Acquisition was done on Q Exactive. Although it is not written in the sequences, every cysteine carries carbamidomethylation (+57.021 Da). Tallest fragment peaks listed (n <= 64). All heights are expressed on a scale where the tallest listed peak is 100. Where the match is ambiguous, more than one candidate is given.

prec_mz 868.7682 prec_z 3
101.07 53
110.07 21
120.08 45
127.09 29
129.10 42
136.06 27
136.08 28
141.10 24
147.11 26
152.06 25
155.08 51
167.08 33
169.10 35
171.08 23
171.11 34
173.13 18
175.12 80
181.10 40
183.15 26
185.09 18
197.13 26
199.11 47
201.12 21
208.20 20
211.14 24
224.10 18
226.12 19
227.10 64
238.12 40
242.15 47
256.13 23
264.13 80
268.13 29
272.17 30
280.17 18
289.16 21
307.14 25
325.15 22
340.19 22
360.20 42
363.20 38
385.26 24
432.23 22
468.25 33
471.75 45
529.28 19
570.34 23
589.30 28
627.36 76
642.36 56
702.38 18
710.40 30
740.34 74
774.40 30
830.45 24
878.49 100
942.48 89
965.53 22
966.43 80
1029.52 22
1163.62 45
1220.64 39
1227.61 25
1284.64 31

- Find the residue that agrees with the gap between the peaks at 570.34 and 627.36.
  Peak-to-peak difference 57.02; matches glycine (G), residue mass 57.02.

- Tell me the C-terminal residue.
  It is arginine (R).

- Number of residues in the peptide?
  It has 25 residues.

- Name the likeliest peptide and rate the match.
  LPS[Phospho]PPPAPEIQIGPTSPAM[Oxidation]GPIANR
P(correct): 99%

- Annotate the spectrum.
  y9-CH4SO+ at 878.49; y9+ at 942.48; b9+ at 966.43; y1+ at 175.12; y6+ at 627.36; b7+ at 740.34; b7-H3PO4+ at 642.36; immonium Q at 101.07; y12-CH4SO+ at 1163.62; y9++ at 471.75; y3+ at 360.20; GPT-H2O internal at 238.12; y13-CH4SO+ at 1220.64; PPPA internal at 363.20; PEIQ internal at 468.25; y13+ at 1284.64; y7+ at 774.40; y7-CH4SO+ at 710.40; PPPAPE internal at 589.30; a2+ at 183.15; y12+ at 1227.61; b2+ at 211.14; GPT internal at 256.13; y5+ at 570.34; y10-CH4SO+ at 965.53; y10+ at 1029.52; PEI internal at 340.19; y2+ at 289.16; b3-H3PO4+ at 280.17

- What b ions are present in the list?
  b2, b7 and b9.

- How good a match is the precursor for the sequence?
  m/z (calc) = 868.7679; error = +0.3 ppm.

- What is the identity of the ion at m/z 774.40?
  You are looking at y7+ at m/z 774.40, which corresponds to the last 7 residues (MGPIANR), charge 1+.

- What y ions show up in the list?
  y1, y2, y3, y5, y6, y7, y9, y10, y12 and y13.